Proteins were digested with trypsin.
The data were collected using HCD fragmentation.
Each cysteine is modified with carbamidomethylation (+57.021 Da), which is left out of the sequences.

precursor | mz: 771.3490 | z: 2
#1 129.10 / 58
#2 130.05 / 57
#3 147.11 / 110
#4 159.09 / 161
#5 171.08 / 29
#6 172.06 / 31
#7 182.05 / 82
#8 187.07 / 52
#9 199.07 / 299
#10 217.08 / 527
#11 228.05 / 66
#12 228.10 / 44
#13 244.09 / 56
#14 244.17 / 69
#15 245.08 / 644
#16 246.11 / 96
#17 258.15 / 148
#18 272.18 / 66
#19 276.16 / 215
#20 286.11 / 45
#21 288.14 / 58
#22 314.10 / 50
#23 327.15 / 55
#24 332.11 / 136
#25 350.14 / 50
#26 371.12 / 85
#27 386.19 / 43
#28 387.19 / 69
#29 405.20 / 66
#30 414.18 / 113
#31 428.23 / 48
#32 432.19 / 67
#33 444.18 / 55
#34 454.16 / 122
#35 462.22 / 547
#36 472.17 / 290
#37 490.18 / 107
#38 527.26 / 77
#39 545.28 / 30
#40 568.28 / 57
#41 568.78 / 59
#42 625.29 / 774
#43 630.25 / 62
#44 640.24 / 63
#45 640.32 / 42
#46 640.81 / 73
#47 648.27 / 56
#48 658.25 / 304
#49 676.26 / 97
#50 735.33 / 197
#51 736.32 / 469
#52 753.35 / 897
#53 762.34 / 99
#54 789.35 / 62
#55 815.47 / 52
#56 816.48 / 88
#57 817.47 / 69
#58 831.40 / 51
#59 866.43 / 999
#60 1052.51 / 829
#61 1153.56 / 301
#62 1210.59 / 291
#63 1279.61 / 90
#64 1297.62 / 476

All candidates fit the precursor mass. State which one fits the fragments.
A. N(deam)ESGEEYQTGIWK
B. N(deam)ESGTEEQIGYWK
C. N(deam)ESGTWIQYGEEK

Answer: C (N(deam)ESGTWIQYGEEK).

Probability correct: 0.99
Identified fragments:
- 147.11: y1
- 276.16: y2
- 405.20: y3
- 462.22: y4
- 625.29: y5
- 753.35: y6
- 866.43: y7
- 1052.51: y8
- 1153.56: y9
- 1210.59: y10
- 1297.62: y11
- 245.08: b2
- 332.11: b3
- 490.18: b5
- 676.26: b6
- 789.35: b7
- 129.10: y1-H2O
- 258.15: y2-H2O
- 387.19: y3-H2O
- 735.33: y6-H2O
- 736.32: y6-NH3
- 568.28: y9-H2O²⁺
- 1279.61: y11-H2O
- 228.05: b2-NH3
- 314.10: b3-H2O
- 371.12: b4-H2O
- 472.17: b5-H2O
- 658.25: b6-H2O
- 217.08: a2
- 648.27: a6
- 762.34: p-H2O²⁺
- 187.07: internal-GE
- 228.10: internal-SGT-H2O
- 246.11: internal-SGT
- 288.14: internal-TW
- 350.14: internal-YGE
- 428.23: internal-WIQ
- 432.19: internal-SGTW
- 159.09: W immonium
- 568.78: y9-H2O²⁺ iso1